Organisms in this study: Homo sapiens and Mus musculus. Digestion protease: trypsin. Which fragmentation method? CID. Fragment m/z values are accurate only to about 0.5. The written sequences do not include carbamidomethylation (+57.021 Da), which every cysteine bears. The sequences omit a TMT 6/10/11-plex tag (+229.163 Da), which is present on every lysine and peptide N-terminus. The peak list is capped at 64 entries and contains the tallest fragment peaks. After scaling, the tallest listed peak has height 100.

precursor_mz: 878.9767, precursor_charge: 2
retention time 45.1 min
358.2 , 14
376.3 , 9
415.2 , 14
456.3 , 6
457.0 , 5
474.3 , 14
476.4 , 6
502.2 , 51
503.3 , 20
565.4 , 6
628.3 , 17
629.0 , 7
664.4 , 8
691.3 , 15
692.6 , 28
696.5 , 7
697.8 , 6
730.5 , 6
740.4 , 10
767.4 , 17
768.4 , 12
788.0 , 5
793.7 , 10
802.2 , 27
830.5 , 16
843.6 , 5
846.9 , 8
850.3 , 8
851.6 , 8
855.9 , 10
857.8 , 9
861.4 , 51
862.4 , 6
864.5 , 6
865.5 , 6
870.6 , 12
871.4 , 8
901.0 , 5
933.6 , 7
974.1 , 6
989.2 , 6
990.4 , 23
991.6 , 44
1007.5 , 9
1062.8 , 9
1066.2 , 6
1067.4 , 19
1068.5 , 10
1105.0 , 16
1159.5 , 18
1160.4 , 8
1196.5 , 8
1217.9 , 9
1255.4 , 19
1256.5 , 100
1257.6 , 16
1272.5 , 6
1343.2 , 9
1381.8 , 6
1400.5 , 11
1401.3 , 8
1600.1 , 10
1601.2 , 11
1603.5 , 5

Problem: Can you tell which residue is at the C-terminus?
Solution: Lysine, symbol K.

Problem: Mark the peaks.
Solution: 376.3 (y(1) +K); 691.3 (y(4) +ESV); 990.4 (y(7) +PSD); 628.3 (y(10)++ +PPA); 415.2 (b(2) +QG); 502.2 (b(3) +S); 767.4 (b(6) +PPA); 864.5 (b(7) +P); 474.3 (a(3)); 358.2 (b(1) or y(1)-H2O); 503.3 (b(3) iso1)

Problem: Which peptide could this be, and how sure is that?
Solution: QGSPPAPSDESVK
Confidence in the match: 99%

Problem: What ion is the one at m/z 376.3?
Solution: m/z 376.3, ion y(1), the last residue (K), charge 1+.